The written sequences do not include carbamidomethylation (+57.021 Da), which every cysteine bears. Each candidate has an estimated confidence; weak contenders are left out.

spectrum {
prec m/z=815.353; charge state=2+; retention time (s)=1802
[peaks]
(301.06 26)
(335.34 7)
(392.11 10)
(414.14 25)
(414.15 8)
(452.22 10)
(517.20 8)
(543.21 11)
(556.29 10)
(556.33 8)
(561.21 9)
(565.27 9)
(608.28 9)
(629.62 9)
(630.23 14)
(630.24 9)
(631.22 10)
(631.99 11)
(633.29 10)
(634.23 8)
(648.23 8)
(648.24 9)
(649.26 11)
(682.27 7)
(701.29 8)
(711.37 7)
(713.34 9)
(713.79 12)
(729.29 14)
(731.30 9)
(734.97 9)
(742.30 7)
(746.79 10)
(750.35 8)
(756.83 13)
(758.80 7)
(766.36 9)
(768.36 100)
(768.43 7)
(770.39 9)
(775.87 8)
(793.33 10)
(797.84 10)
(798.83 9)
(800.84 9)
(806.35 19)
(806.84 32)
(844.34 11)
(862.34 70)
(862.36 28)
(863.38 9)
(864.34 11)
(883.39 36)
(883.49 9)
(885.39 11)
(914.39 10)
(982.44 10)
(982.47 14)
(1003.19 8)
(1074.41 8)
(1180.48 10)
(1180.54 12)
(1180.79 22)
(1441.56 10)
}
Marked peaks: 768.36 -> y7; 862.34 -> b7; 883.39 -> y8; 806.84 -> p-NH3(2+); 301.06 -> internal-GY(+79.97); 414.14 -> b3; 806.35 -> p-H2O(2+); 982.47 -> y9; 630.23 -> b5-H2O; 729.29 -> b6-H2O; 713.79 -> b12(2+); 844.34 -> b7-H2O; 452.22 -> y4-NH3; 556.29 -> y5; 1441.56 -> y12-H2O; 766.36 -> p-H3PO4(2+); 648.24 -> b5; 561.21 -> b4; 750.35 -> y7-H2O; 1074.41 -> b9; 758.80 -> y13(2+); 742.30 -> b13(2+)
Hits:
- LGY(+79.97)FSVDPDSHQGK [almost certain, 99%]
Mods: phosphorylation on Y3
Molecular formula: C69H101N18O26P
Taxon: Homo sapiens
Neutral mass: 1628.691 Da
Stretches of unproven order: G2-Y3, P8-D9, S10-Q12

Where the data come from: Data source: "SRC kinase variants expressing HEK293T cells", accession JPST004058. The analysed material came from Homo sapiens. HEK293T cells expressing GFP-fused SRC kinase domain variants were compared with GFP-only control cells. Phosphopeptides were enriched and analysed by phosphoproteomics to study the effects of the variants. Digestion enzyme: trypsin.